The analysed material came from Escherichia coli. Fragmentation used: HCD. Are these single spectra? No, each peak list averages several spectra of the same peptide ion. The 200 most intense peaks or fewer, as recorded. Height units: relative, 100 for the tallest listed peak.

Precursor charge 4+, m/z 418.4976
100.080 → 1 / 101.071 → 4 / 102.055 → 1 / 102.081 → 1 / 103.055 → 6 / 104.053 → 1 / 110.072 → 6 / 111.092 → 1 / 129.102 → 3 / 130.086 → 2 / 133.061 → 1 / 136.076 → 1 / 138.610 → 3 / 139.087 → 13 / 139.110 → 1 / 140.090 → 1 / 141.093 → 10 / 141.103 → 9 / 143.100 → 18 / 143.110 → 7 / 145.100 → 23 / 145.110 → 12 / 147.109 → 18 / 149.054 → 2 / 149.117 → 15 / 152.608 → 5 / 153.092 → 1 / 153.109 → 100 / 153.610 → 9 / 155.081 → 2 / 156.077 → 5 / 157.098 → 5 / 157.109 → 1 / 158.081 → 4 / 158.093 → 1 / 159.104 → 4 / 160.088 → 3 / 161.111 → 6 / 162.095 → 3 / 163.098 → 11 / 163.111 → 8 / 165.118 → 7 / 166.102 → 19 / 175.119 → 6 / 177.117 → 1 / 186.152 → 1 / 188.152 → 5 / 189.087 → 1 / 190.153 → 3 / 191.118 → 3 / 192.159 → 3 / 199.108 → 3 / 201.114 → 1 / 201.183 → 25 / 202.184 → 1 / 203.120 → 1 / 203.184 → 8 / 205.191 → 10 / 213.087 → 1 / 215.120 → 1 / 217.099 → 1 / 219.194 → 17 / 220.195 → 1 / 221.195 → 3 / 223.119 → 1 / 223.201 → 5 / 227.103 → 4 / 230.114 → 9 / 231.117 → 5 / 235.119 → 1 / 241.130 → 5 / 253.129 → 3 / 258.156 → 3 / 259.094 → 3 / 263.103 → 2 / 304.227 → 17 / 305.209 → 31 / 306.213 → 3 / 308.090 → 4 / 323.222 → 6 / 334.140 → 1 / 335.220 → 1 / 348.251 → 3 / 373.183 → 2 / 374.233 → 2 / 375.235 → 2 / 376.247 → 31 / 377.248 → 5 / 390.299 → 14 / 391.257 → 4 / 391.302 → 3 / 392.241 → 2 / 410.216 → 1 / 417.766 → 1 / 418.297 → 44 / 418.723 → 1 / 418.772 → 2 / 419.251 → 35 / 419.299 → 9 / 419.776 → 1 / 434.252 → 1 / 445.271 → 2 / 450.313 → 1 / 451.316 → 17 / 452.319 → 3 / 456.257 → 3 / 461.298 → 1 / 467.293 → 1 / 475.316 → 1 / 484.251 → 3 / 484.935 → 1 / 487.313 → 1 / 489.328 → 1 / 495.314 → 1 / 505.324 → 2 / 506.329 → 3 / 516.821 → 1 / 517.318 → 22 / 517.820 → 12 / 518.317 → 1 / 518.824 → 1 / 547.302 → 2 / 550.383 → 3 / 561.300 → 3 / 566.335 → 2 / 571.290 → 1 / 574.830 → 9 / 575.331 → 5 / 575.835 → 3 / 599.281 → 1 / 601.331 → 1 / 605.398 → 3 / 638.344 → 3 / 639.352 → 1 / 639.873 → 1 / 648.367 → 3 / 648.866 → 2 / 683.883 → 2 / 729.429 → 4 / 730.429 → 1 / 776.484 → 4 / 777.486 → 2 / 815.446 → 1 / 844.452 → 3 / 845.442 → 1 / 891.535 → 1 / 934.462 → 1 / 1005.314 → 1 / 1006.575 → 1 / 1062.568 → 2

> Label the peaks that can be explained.
Imm-E = 102.06; whole tag = 305.21; whole tag iso1 = 306.21; a1 = 348.25; b1 = 376.25; b1 iso1 = 377.25; y1 = 451.32; y1 iso1 = 452.32; a2 = 495.31; y6 2+ = 517.32; y6 2+ iso1 = 517.82; y6 2+ iso2 = 518.32; y6 2+ iso3 = 518.82; y2 = 550.38; b7 2+ = 561.30; y7 2+ = 574.83; y7 2+ iso1 = 575.33; y7 2+ iso2 = 575.84; b3 = 638.34; b3 iso1 = 639.35; y8 2+ = 648.37; y8 2+ iso1 = 648.87; y4 = 776.48; y4 iso1 = 777.49

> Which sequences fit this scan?
[+304.2054]-AFDTRPEVK[+304.2054], probability 99%

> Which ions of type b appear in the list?
b1, b3 and b7.

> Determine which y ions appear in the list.
y1, y2, y4, y6, y7 and y8.